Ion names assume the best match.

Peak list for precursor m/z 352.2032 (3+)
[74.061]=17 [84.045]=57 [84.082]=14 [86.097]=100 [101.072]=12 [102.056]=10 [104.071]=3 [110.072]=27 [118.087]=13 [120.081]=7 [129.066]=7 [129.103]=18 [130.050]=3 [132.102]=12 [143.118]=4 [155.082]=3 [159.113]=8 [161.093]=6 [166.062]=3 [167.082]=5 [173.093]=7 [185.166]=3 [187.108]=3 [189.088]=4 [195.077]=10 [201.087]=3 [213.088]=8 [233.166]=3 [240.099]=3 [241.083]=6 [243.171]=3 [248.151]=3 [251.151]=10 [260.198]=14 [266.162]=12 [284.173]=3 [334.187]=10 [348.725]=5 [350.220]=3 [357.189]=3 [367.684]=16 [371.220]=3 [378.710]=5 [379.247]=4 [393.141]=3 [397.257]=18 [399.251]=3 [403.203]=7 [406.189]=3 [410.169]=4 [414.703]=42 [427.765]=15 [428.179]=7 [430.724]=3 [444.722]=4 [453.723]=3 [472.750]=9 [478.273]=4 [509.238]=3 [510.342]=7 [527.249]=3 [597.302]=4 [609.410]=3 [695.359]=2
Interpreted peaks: {"132.102": "y1", "260.198": "y2", "397.257": "y3", "510.342": "y4", "609.410": "y5", "348.725": "y6 2+", "399.251": "y7 2+", "243.171": "y2-NH3", "379.247": "y3-H2O", "240.099": "b2-H2O", "241.083": "b2-NH3", "428.179": "b4-H2O", "527.249": "b5-H2O", "101.072": "a1", "350.220": "internal VIH", "74.061": "immonium T", "84.045": "immonium E-H2O", "84.082": "immonium K-NH3", "86.097": "immonium L/I", "102.056": "immonium E", "110.072": "immonium H"}
Best candidate: QETSVIHKI - very strong
Modified residues: none; Formula: C46H79N13O15; Calculated monoisotopic mass: 1053.5819 Da; Error: +5.6 ppm; Backbone bonds with an ion: 7 of 8; From protein: Zinc finger protein 654 (ZNF654, Q8IZM8); Taxon: Homo sapiens; Precursor neutral mass: 1053.588 Da; Order taken from the database: Q1-E2

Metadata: Material from Homo sapiens was analysed. Sample conditions: strain: HAP1; material: cultured cells; extract: HLA class I immunopeptides (W6/32 immunoprecipitation). Enzyme: none (no digestion step). Instrument used: Q Exactive HF. Fragmentation used: HCD.